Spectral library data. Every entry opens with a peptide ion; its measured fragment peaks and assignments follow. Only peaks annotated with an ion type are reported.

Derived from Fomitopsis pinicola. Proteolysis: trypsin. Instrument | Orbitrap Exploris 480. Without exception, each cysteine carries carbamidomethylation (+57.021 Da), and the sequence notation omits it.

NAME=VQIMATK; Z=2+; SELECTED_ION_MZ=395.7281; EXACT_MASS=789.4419
129.10 100 <y1-H2O>; 130.09 38 <y1-NH3>
147.11 76 <y1>; 211.11 44 <b2-NH3>
228.13 55 <b2>; 230.15 24 <y2-H2O>
248.16 48 <y2>; 319.20 35 <y3>
450.24 64 <y4>; 563.32 79 <y5>
674.36 47 <y6-NH3>; 691.38 39 <y6>
END
Confidence: 99%

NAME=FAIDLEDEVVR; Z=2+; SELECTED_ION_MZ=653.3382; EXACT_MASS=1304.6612
120.08 84 <imm. F>; 175.12 19 <y1>
191.12 61 <a2>; 201.10 2 <b2-H2O>
201.12 11 <int ID-CO>; 219.11 61 <b2>
229.12 15 <int ID>; 257.16 2 <y2-NH3>
274.19 5 <y2>; 300.15 5 <int AID>
332.20 3 <b3>; 358.16 2 <int DLE>
373.26 6 <y3>; 447.22 9 <b4>
473.19 3 <int DLED>; 502.30 17 <y4>
617.32 21 <y5>; 728.35 4 <y6-H2O>
746.37 34 <y6>; 859.45 46 <y7>
956.46 5 <y8-H2O>; 957.47 5 <y8-H2O isotope>
974.48 100 <y8>; 1087.56 41 <y9>
1158.60 14 <y10>
END
Confidence: 99%

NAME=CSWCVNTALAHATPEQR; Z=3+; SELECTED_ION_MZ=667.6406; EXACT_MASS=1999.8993
133.04 72 <a1>; 159.09 100 <imm. W>
220.08 72 <a2>; 248.07 38 <b2>
303.18 41 <y2>; 529.27 47 <y4>
654.83 40 <y12++>; 701.36 64 <y6>
704.37 40 <y13++>; 784.39 70 <y14++>
838.42 63 <y7>; 909.46 78 <y8>
1022.54 49 <y9>
END
Confidence: 99%